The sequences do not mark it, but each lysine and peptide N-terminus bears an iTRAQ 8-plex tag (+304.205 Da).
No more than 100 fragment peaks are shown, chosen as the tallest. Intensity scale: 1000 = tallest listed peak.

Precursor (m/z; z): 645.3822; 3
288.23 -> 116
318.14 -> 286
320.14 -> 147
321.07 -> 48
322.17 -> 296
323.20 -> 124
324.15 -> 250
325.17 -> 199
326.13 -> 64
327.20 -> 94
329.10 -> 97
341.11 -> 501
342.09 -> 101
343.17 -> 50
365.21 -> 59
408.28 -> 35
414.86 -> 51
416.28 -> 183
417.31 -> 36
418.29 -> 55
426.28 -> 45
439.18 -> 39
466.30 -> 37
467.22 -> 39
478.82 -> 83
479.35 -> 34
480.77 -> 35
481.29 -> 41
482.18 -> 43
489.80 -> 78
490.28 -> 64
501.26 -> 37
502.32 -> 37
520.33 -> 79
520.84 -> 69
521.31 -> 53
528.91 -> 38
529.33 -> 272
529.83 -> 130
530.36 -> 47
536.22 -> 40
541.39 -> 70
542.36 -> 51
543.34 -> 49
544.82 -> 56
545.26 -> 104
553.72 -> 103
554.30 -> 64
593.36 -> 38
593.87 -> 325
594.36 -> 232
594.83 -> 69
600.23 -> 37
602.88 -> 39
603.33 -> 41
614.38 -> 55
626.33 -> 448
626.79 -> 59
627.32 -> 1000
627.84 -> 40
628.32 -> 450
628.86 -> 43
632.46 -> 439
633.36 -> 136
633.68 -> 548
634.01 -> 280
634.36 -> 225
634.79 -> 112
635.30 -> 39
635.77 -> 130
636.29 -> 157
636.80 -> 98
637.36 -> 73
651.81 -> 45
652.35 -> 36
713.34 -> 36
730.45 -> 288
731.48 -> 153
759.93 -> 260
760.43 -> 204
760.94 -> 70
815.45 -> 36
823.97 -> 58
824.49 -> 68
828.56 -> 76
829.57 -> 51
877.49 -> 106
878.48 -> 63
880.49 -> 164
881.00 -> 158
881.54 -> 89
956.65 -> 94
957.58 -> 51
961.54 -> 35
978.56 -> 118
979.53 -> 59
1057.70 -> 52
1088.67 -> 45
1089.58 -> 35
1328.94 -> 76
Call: ITIPVQTFSNLQIR
Reliability: firm, 99%
Elemental formula: C81[13C]7H148N23[15N]O24; Monoisotopic mass: 1933.1304 Da; Precursor mass error: -2.9 ppm; Cleavages seen: 11 of 13; Species: Homo sapiens; Measured neutral mass: 1933.125 Da
What each peak is: {"y2": 288.23, "y5²⁺": 322.17, "y3": 416.28, "y3 isotope": 417.31, "b1": 418.29, "y8²⁺": 489.80, "y4": 529.33, "b7²⁺": 529.83, "y9²⁺": 553.72, "b8-H2O²⁺": 593.87, "y5-NH3": 626.33, "b3": 632.46, "b3 isotope": 633.36, "y6": 730.45, "y6 isotope": 731.48, "b11²⁺": 759.93, "b5": 828.56, "b5 isotope": 829.57, "y7": 877.49, "y7 isotope": 878.48, "b13²⁺": 880.49, "b6": 956.65, "b6 isotope": 957.58, "y8": 978.56, "y8 isotope": 979.53, "b7": 1057.70}

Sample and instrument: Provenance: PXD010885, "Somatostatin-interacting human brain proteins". The biological source of the sample is Homo sapiens. Sample details: material: brain frontal lobe extract; clinical group: non-dementia postmortem; extract: streptavidin affinity capture eluate with biotinylated somatostatin peptide baits; mixed baits: SST28, SST14, SST14Δ7–10 control. Protease: trypsin. Instrument = Orbitrap Fusion ETD; fragmentation = CID. Fragment m/z values are accurate only to about 0.5.